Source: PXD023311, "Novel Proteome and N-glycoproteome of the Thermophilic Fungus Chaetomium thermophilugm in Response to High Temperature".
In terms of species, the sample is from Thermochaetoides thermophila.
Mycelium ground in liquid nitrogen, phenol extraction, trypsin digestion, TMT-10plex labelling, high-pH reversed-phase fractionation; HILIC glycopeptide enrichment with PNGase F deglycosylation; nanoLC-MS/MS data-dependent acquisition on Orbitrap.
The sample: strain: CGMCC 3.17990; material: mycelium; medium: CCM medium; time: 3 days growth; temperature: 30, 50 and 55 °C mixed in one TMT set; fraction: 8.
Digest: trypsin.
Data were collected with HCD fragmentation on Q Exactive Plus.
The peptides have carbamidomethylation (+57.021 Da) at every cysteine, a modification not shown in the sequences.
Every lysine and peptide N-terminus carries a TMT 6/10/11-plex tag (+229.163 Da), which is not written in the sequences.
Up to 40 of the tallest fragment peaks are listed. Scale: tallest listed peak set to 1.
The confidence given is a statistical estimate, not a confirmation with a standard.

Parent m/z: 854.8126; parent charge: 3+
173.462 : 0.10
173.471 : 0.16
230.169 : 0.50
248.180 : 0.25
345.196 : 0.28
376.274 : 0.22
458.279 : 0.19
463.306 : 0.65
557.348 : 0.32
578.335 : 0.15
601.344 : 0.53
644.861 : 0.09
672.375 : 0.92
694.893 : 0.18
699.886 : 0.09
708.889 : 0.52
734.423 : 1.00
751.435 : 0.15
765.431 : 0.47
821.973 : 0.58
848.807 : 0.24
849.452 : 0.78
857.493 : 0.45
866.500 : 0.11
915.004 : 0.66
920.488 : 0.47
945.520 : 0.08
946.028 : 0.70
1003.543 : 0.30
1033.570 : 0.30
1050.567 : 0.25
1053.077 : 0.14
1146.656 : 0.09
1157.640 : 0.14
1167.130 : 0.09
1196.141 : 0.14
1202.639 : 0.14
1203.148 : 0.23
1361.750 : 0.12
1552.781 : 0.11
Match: DIVDGKDSQILAN(+0.98)GVDSK
Estimated confidence: 0.99
Other contenders: none in contention
Mods: deamidation on N13
Theoretical neutral mass: 2561.4157 Da
Mass error: +0.1 ppm
Matched intensity: 85%
Backbone bonds with an ion: 14 of 17
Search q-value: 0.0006
Protein match: Putative ribosomal protein (CTHT_0026460, G0S6J7)
Residues: 91-108
Observed mass: 2561.416 Da
Residues whose order the peaks leave open: G5-D7, G14-V15
Fragment matches:
ion	m/z
whole tag	230.169
b1	345.196
y1	376.274
b2	458.279
y2	463.306
b3	557.348
y3	578.335
b7++	601.344
b8++	644.861
b4	672.375
b9-H2O++	699.886
b9++	708.889
y5	734.423
b10++	765.431
b11++	821.973
parent-H2O+++	848.807
y6	849.452
b12++	857.493
b13++	915.004
y7	920.488
y14++	946.028
y15++	1003.543
y8	1033.570
b16++	1050.567
y16++	1053.077
y9	1146.656
y11	1361.750